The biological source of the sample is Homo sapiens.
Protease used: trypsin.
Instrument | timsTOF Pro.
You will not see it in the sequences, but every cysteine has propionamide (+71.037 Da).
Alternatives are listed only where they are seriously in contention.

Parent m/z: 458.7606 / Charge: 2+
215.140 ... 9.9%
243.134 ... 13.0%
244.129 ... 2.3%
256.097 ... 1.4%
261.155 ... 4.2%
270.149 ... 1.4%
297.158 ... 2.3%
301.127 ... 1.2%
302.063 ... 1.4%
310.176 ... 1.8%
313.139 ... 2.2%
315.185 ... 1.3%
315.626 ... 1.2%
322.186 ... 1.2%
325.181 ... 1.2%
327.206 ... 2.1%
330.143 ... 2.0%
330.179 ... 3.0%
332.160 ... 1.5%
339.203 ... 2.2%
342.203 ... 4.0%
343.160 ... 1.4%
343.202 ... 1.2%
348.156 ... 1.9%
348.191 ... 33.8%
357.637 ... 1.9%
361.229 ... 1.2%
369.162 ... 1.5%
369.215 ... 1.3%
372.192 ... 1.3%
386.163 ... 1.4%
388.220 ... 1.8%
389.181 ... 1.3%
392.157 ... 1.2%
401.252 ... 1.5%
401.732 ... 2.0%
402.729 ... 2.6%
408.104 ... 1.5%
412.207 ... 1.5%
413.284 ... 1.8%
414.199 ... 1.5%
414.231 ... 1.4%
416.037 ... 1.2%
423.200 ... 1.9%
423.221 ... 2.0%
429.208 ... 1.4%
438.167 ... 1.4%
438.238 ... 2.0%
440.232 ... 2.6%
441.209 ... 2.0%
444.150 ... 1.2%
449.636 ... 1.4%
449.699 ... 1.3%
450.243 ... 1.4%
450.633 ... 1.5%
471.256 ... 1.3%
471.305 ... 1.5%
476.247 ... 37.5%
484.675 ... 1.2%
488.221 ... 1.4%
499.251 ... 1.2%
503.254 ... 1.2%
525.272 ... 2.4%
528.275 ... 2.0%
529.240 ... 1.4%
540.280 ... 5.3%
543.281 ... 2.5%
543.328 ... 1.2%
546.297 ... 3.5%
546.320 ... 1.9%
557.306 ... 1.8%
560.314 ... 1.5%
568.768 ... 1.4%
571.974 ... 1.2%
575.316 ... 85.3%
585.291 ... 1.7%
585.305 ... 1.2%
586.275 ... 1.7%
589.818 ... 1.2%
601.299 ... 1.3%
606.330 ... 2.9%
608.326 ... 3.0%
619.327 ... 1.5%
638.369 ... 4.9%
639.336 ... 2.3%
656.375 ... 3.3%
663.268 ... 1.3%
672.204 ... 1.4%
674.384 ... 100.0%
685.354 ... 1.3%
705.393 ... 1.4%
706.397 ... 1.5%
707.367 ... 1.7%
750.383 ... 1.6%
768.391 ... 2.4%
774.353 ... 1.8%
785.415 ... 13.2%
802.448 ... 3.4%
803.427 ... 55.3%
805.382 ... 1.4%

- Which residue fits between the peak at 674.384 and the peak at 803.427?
  Subtraction gives 129.043, which matches the residue mass of glutamate (E) (129.043).

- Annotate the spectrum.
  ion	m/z
y3 +GGK	261.155
y4 +S	348.191
y5 +Q	476.247
y6 +V	575.316
y7 +V	674.384
y8 +E	803.427
b2 +LE	243.134
b3 +V	342.203
y3-NH3	244.129
y4-H2O	330.179
y6-H2O	557.306
y7-H2O	656.375
y8-H2O	785.415
b6-NH3	639.336
a2	215.140
precursor-NH3(2+)	450.243
internal-VVQ	327.206
internal-QSGG	330.143
internal-VQSG	372.192

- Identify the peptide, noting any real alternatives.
  LEVVQSGGK
How sure: confident, 99%
Also possible: none found